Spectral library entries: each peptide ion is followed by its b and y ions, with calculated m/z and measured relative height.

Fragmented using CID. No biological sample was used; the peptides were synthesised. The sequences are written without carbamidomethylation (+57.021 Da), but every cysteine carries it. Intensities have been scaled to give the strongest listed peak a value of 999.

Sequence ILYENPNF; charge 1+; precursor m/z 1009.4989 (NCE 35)
377.182 539 y3
390.239 70 b3
491.225 350 y4
519.281 70 b4
620.267 80 y5
633.324 999 b5
730.377 130 b6
783.331 350 y6
844.420 270 b7
896.415 20 y7

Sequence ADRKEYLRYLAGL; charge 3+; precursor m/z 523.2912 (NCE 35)
189.123 60 y2
260.160 20 y3
300.659 20 b5++
346.708 20 y6++
382.190 10 b6++
438.732 20 b7++
471.267 30 b4
484.782 20 y8++
516.783 50 b8++
598.315 30 b9++
600.310 10 b5
613.351 30 y10++
654.857 300 b10++
690.375 919 b11++
691.401 230 y11++
692.409 110 y6
718.886 999 b12++
805.493 20 y7

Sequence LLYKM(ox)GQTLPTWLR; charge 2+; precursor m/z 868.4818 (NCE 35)
390.239 54 b3
474.282 54 y3
518.334 54 b4
575.330 27 y4
665.369 108 b5
672.383 999 y5
673.866 486 y11++
722.391 54 b6
755.398 594 y12++
785.467 189 y6
811.940 54 y13++
850.449 216 b7
886.515 216 y7
951.497 54 b8
1014.573 81 y8
1064.581 324 b9
1071.595 459 y9
1218.630 405 y10
1262.681 27 b11
1346.725 54 y11
1448.761 27 b12
1561.845 54 b13

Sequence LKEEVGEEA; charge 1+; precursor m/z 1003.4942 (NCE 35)
371.229 30 b3
500.271 70 b4
504.230 50 y5
599.340 300 b5
633.273 30 y6
656.361 110 b6
762.315 30 y7
785.404 529 b7
890.410 30 y8
914.447 999 b8

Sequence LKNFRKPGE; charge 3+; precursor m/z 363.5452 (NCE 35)
148.060 20 y1
242.186 40 b2
293.669 120 y5++
302.135 30 y3
330.203 30 b5++
356.229 30 b3
394.250 30 b6++
424.225 849 y7++
430.230 30 y4
442.777 50 b7++
471.288 90 b8++
488.272 999 y8++
847.442 10 y7

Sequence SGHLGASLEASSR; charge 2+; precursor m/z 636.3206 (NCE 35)
282.120 230 b3
349.183 30 y3
395.204 210 b4
420.220 100 y4
452.225 90 b5
495.764 30 y10++
505.749 30 b11++
523.262 160 b6
549.263 130 y5
564.294 759 y11++
592.805 70 y12++
610.294 110 b7
662.347 150 y6
723.378 70 b8
749.379 270 y7
820.416 170 y8
852.421 80 b9
877.437 999 y9
923.458 30 b10
990.521 360 y10
1010.490 10 b11

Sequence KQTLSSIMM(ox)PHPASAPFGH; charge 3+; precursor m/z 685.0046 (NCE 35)
213.098 82 y2
257.161 360 b2
279.666 16 b5++
343.666 49 y7++
358.208 16 b3
360.167 82 y3
392.193 82 y8++
445.244 16 b8++
457.219 279 y4
460.722 49 y9++
471.293 115 b4
509.249 131 y10++
518.762 33 b9++
528.257 65 y5
558.325 49 b5
567.288 33 b10++
582.766 98 y11++
615.289 180 y6
635.818 606 b11++
645.357 33 b6
648.287 442 y12++
704.829 98 y13++
719.863 49 b13++
748.345 279 y14++
758.441 147 b7
763.379 49 b14++
783.378 917 y8
791.861 606 y15++
798.897 131 b15++
847.424 49 b16++
848.403 295 y16++
889.481 229 b8
898.927 590 y17++
920.437 197 y9
949.469 999 b18++
962.956 590 y18++
1017.490 213 y10
1036.517 115 b9
1164.526 65 y11
1270.628 49 b11
1295.566 33 y12